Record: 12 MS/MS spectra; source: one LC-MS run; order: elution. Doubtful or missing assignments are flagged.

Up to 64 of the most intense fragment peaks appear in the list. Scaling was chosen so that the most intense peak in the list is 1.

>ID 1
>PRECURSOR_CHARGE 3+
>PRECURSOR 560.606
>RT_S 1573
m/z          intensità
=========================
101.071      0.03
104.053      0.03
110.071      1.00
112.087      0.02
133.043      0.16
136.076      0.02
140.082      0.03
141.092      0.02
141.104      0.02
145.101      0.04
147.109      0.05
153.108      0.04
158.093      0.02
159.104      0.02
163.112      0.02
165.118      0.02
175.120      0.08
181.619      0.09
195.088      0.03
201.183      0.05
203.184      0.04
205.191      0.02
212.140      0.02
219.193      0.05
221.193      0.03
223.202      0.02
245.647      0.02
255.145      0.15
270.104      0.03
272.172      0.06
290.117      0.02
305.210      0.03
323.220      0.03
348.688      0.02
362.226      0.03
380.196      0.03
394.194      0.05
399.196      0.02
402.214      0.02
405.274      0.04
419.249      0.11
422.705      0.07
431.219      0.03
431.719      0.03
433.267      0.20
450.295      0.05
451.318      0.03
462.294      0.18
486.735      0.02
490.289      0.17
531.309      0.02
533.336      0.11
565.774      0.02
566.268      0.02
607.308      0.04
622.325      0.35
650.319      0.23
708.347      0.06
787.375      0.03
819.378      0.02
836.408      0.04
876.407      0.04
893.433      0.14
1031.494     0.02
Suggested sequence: no confident match

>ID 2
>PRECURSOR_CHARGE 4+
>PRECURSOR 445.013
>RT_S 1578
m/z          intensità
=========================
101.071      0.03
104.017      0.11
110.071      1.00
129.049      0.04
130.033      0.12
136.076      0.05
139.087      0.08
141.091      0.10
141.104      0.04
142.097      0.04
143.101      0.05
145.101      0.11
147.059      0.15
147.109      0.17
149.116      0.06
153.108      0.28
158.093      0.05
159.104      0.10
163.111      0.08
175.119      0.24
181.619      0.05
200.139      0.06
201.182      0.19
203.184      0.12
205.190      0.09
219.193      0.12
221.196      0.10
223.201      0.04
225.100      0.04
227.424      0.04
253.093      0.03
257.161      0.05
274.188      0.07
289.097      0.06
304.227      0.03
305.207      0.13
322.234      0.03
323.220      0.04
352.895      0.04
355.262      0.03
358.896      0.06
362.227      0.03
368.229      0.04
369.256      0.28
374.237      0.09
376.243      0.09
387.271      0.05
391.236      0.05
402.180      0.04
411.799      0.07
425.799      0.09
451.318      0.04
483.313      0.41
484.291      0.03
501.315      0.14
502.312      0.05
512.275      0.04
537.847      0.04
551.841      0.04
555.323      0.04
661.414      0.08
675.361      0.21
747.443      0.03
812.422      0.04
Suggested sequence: [+304.2054]-K[+304.2054]LDHC[+71.0371]NIVR [very likely]
Fragment annotation: 110.071 (Imm-H), 158.093 (y1-NH3), 175.119 (y1), 225.100 (internal DH-CO), 253.093 (internal DH), 257.161 (y2-NH3), 274.188 (y2), 289.097 (internal C[+71.0371]N), 368.229 (b4+++), 369.256 (b1++), 387.271 (y3), 402.180 (internal C[+71.0371]NI), 425.799 (b2++), 483.313 (b3++), 484.291 (y4-NH3), 501.315 (y4), 551.841 (b4++), 675.361 (y5), 812.422 (y6)

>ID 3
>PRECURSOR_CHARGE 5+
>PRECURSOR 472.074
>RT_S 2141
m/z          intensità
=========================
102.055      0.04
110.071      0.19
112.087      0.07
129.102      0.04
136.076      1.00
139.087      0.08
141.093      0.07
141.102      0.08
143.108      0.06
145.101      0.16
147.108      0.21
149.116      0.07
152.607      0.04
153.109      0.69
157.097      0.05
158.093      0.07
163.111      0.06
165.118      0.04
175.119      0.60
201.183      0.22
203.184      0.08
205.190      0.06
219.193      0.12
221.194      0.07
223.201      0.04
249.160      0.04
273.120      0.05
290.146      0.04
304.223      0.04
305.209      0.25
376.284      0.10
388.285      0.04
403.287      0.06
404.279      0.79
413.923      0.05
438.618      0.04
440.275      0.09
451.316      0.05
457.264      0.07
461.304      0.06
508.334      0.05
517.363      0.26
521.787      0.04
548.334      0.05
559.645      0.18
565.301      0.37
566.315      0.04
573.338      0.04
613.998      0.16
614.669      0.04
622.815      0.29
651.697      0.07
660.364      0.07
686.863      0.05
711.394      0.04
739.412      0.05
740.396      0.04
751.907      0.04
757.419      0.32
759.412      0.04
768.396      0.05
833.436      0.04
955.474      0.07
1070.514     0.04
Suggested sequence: [+304.2054]-VIC[+57.0215]K[+304.2054]DSERPSGILDR selected as M+3 [very likely]
Fragment annotation: 102.055 (Imm-E), 112.087 (Imm-R-NH3), 158.093 (y1-NH3), 175.119 (y1), 273.120 (y2-NH3), 290.146 (y2), 376.284 (a1), 404.279 (b1), 457.264 (y8++), 517.363 (b2), 521.787 (y9++), 548.334 (internal K[+304.2054]D), 559.645 (y12+++), 565.301 (y10++), 573.338 (y5), 622.815 (y11++), 660.364 (y6), 739.412 (y7-H2O), 740.396 (y7-NH3), 757.419 (y7)

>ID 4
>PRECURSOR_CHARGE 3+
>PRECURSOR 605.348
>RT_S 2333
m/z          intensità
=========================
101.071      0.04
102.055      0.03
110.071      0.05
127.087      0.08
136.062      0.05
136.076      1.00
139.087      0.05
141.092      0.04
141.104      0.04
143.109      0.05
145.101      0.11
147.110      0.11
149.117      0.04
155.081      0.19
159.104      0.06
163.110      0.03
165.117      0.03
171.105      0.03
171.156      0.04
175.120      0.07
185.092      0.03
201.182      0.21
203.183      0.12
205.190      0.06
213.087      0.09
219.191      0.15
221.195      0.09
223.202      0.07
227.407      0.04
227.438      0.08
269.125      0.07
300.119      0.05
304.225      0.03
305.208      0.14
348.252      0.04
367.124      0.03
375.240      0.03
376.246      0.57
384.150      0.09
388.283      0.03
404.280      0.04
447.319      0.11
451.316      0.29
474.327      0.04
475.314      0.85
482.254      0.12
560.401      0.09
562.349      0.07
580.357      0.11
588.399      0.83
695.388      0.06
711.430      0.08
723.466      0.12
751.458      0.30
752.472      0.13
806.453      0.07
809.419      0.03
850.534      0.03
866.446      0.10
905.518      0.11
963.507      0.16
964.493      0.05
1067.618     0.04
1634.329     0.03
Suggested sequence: [+304.2054]-AVLYVPGNDEK[+304.2054] selected as M+1 [near certain]
Fragment annotation: 102.055 (Imm-E), 127.087 (internal PG-CO), 136.076 (Imm-Y), 155.081 (internal PG), 269.125 (internal PGN), 348.252 (a1), 376.246 (b1), 384.150 (internal PGND), 447.319 (a2), 451.316 (y1), 475.314 (b2), 482.254 (y6++), 560.401 (a3), 562.349 (y2-H2O), 580.357 (y2), 588.399 (b3), 695.388 (y3), 723.466 (a4), 751.458 (b4), 809.419 (y4), 850.534 (b5), 866.446 (y5), 963.507 (y6)

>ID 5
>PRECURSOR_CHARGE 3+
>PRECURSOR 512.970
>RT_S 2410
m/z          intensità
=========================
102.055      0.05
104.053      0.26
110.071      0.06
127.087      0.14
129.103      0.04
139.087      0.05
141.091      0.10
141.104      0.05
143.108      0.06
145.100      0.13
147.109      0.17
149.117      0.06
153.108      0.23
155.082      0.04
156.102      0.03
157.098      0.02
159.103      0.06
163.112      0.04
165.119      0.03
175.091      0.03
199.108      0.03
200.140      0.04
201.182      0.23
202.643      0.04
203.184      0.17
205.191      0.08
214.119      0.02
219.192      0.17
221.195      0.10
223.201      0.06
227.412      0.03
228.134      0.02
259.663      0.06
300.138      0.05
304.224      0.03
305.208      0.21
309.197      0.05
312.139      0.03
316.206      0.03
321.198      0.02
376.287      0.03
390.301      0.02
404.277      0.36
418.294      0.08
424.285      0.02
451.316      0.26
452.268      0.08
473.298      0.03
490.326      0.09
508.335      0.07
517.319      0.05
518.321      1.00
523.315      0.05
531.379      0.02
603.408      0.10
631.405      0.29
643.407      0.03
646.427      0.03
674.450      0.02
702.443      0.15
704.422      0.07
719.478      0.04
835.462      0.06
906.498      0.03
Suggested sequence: [+304.2054]-VNLAMN[-17.0265]VGK[+304.2054] [likely]
Fragment annotation: 104.053 (Imm-M), 129.103 (internal VG-CO), 157.098 (internal VG), 200.140 (internal NL-CO), 228.134 (internal NL), 305.208 (intact tag), 376.287 (a1), 404.277 (b1), 451.316 (y1), 490.326 (a2), 508.335 (y2), 518.321 (b2), 603.408 (a3), 631.405 (b3), 674.450 (a4), 702.443 (b4), 704.422 (y4), 835.462 (y5), 906.498 (y6)

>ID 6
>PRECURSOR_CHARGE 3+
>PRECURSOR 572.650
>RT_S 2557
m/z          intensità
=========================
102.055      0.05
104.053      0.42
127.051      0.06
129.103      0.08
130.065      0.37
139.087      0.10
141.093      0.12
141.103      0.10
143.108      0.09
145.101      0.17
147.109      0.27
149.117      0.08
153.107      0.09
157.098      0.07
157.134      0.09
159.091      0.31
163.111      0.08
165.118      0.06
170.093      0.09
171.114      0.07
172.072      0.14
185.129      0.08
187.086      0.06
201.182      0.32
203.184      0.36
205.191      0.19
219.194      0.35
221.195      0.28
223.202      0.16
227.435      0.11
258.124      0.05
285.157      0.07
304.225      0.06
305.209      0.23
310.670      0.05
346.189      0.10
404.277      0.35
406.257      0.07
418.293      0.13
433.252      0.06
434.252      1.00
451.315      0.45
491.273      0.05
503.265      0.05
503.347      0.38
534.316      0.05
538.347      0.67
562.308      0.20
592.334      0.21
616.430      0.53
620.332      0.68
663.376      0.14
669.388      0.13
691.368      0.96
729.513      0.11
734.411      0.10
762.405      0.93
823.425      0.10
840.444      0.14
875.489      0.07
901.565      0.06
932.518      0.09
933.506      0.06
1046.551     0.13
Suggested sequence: [+304.2054]-EWAALGNMSK[+304.2054] selected as M+1 [near certain]
Fragment annotation: 102.055 (Imm-E), 104.053 (Imm-M), 157.134 (internal AL-CO), 159.091 (Imm-W), 171.114 (internal LG), 172.072 (internal GN), 185.129 (internal AL), 258.124 (internal WA), 285.157 (internal LGN), 305.209 (intact tag), 406.257 (a1), 434.252 (b1), 451.315 (y1), 538.347 (y2), 592.334 (a2), 620.332 (b2), 663.376 (a3), 669.388 (y3), 691.368 (b3), 734.411 (a4), 762.405 (b4), 823.425 (y5-NH3), 840.444 (y5), 875.489 (b5), 932.518 (b6), 1046.551 (b7)

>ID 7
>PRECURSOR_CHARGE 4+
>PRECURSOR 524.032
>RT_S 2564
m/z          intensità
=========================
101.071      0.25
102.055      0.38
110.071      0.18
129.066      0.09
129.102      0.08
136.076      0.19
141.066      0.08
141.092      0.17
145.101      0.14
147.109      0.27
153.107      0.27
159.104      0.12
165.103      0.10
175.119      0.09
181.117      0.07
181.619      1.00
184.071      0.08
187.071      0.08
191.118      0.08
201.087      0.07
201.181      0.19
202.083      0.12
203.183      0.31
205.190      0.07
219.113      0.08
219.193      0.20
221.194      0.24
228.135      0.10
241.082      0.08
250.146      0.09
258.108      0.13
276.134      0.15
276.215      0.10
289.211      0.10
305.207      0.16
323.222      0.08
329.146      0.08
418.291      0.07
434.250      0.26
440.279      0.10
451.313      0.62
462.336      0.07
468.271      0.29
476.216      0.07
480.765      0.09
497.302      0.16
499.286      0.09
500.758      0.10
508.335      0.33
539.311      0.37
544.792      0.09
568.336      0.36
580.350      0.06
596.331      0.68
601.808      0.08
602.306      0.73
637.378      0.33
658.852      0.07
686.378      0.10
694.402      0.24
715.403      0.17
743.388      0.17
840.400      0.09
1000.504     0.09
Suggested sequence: [+304.2054]-YAFQE[+57.0215]ALNSAGEK[+304.2054] [toss-up]; else [+304.2054]-YAFQEALNSAGE[+57.0215]K[+304.2054] [long shot]
Fragment annotation for the first candidate: 101.071 (Imm-Q), 102.055 (Imm-E), 136.076 (Imm-Y), 440.279 (a1), 451.313 (y1), 468.271 (b1), 539.311 (b2), 580.350 (y2), 637.378 (y3), 686.378 (b3), 1000.504 (b5)

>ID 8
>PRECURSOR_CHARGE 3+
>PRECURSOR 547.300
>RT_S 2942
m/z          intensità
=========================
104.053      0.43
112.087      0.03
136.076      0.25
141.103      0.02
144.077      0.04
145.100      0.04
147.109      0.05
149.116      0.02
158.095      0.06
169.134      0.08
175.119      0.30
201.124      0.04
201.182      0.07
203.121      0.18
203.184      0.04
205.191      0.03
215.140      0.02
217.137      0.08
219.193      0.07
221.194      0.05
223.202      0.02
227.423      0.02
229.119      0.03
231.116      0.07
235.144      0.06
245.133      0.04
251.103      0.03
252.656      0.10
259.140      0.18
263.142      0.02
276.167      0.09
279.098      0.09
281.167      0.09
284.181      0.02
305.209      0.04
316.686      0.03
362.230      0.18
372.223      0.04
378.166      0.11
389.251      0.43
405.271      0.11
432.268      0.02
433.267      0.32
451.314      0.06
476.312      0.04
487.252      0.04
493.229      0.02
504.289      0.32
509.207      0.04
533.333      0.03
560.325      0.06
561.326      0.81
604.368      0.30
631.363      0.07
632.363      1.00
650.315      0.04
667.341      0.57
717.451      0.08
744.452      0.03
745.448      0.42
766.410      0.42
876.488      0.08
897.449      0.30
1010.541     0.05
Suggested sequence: no reliable match

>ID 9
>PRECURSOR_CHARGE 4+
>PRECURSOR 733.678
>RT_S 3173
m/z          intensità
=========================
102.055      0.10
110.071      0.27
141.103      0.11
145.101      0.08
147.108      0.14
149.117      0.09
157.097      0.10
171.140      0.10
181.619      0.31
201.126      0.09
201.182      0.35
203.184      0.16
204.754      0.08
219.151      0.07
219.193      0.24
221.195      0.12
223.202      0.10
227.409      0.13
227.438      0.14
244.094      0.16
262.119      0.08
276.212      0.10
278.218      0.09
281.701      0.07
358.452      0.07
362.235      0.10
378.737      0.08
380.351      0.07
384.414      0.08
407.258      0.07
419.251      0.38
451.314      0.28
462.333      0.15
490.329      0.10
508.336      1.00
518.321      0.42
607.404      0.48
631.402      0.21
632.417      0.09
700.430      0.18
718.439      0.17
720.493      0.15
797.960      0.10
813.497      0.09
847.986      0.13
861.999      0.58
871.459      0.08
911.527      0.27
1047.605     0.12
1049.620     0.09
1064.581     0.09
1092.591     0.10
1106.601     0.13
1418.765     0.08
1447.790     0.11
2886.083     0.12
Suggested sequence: [+304.2054]-NVLSLTDK[+304.2054]GE[+57.0215]VFNELVGK[+304.2054] [toss-up]; else [+304.2054]-NVLSLTD[+57.0215]K[+304.2054]GEVFNELVGK[+304.2054] [long shot]
Fragment annotation for the first candidate: 102.055 (Imm-E), 157.097 (internal VG), 244.094 (internal GE[+57.0215]), 262.119 (internal FN), 419.251 (b1), 451.314 (y1), 490.329 (a2), 508.336 (y2), 518.321 (b2), 607.404 (y3), 631.402 (b3), 700.430 (b4-H2O), 718.439 (b4), 720.493 (y4), 813.497 (b5-H2O), 861.999 (b10++), 911.527 (b11++), 1047.605 (b7), 1106.601 (b14++)

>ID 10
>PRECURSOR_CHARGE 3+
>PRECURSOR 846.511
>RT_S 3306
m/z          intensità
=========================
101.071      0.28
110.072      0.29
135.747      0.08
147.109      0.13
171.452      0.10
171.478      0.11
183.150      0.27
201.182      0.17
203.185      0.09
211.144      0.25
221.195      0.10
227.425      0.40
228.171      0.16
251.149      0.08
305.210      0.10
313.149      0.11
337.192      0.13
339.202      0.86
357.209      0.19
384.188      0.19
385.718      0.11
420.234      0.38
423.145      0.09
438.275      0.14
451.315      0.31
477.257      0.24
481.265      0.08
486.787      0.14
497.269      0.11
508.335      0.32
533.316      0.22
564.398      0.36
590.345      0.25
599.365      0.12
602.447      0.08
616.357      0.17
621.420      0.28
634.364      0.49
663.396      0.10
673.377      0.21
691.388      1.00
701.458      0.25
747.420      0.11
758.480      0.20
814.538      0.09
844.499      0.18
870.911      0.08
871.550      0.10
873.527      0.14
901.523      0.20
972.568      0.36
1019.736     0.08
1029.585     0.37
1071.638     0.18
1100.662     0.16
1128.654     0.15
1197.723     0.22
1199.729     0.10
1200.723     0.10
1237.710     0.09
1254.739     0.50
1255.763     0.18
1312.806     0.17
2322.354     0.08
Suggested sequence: [+304.2054]-D[+57.0215]ITPLQVVLPNTALHLK[+304.2054] [toss-up]
Fragment annotation: 101.071 (Imm-Q), 110.072 (Imm-H), 305.210 (intact tag), 313.149 (internal PNT), 339.202 (internal PLQ), 384.188 (internal PNTA), 451.315 (y1), 477.257 (b1), 497.269 (internal PNTAL), 564.398 (y2), 590.345 (b2), 599.365 (y8++), 663.396 (a3), 673.377 (b3-H2O), 691.388 (b3), 701.458 (y3), 814.538 (y4), 873.527 (a5), 901.523 (b5), 1029.585 (b6), 1100.662 (y7), 1128.654 (b7), 1197.723 (y8)

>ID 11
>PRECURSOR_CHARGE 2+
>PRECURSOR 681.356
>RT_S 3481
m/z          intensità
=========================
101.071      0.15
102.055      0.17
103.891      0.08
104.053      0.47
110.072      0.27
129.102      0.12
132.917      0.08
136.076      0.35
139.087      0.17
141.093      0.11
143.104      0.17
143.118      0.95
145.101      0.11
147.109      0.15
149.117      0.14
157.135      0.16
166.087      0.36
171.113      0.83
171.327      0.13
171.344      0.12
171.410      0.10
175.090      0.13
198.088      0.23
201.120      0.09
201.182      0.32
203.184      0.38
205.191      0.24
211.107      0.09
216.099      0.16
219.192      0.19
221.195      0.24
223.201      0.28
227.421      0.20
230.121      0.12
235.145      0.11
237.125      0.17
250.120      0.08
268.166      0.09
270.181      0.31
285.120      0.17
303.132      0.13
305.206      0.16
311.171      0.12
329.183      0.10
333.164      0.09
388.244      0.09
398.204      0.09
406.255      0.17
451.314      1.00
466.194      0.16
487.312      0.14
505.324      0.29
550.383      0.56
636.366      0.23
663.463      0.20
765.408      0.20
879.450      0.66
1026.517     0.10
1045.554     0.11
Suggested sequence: [+304.2054]-TVMENFVAF [near certain]
Fragment annotation: 102.055 (Imm-E), 104.053 (Imm-M), 166.087 (y1), 237.125 (y2), 406.255 (b1), 487.312 (b2-H2O), 505.324 (b2), 636.366 (b3), 765.408 (b4), 879.450 (b5), 1026.517 (b6)

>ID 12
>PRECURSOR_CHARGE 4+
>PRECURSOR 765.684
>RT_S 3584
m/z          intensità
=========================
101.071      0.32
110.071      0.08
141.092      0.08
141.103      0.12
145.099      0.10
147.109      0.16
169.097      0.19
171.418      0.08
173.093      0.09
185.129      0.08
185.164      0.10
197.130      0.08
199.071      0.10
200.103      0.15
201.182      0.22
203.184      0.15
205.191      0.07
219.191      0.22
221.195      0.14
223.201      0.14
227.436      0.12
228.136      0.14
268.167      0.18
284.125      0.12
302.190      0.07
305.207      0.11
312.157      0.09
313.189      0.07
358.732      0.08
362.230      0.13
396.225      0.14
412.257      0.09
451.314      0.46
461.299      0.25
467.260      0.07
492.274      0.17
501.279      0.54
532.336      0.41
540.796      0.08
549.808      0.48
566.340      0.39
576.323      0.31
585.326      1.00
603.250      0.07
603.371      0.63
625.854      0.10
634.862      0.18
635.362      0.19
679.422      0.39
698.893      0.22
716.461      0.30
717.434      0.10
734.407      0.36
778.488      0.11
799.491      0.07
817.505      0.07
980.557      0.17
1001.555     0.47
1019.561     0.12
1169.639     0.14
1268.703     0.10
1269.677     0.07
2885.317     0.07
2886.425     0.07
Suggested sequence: [+304.2054]-GVAALTS[-18.0106]DPAVQAIVLDTASDVLDK[+304.2054] [toss-up]; else [+304.2054]-GVAALTSD[-18.0106]PAVQAIVLDTASDVLDK[+304.2054] [toss-up]
Fragment annotation for the first candidate: 101.071 (Imm-Q), 305.207 (intact tag), 362.230 (b1), 451.314 (y1), 461.299 (b2), 467.260 (internal PAVQA), 532.336 (b3), 566.340 (y2), 603.371 (b4), 679.422 (y3), 716.461 (b5), 778.488 (y4), 799.491 (b6-H2O), 817.505 (b6), 980.557 (y6), 1001.555 (b8), 1169.639 (b10), 1268.703 (b11)

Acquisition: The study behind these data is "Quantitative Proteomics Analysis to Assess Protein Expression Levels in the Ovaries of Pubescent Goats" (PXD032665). Source organism: Capra hircus. Conditions of this sample: strain: Anhui white goat; material: ovary; itraq mix: prepubertal and pubertal ovaries. Cleaved with trypsin. These spectra were measured on Q Exactive HF.